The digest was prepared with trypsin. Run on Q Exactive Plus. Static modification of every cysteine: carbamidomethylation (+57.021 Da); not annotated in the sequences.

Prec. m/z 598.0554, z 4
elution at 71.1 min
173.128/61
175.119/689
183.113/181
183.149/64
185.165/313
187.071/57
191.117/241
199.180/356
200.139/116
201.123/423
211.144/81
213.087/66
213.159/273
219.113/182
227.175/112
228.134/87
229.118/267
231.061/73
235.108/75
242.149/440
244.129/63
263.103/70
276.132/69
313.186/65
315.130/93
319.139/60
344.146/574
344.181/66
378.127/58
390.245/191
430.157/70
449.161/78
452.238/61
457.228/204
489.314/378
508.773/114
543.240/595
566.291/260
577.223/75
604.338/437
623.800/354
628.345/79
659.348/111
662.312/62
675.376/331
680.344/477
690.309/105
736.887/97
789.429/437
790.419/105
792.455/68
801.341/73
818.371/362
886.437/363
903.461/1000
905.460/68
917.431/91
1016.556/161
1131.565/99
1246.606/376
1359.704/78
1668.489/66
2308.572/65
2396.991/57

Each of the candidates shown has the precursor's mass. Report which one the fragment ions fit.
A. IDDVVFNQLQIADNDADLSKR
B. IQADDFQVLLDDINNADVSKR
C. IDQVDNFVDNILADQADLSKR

Answer: B
b and y ions with a match: 4 for A, 22 for B and 3 for C.

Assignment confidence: near certain, 99%
Explained peaks:
175.119: y1
185.165: int VL-CO
187.071: int AD
199.180: int LL-CO
200.139: int QV-CO
201.123: int LD-CO
213.159: int VL
227.175: int LL
228.134: int QV
229.118: int LD
231.061: int DD
235.108: int DF-CO
242.149: b2
263.103: int DF
276.132: int FQ
313.186: b3
315.130: int QAD
344.146: int LDD
378.127: int DDF
390.245: y3
430.157: int QADD
452.238: y8²⁺
457.228: int LLDD
489.314: y4
508.773: y9²⁺
543.240: b5
566.291: y10²⁺
604.338: y5
623.800: y11²⁺
662.312: a6
675.376: y6
680.344: y12²⁺
690.309: b6
736.887: y13²⁺
789.429: y7
801.341: b7-NH3
818.371: b7
886.437: y8-NH3
903.461: y8
917.431: b8
1016.556: y9
1131.565: y10
1246.606: y11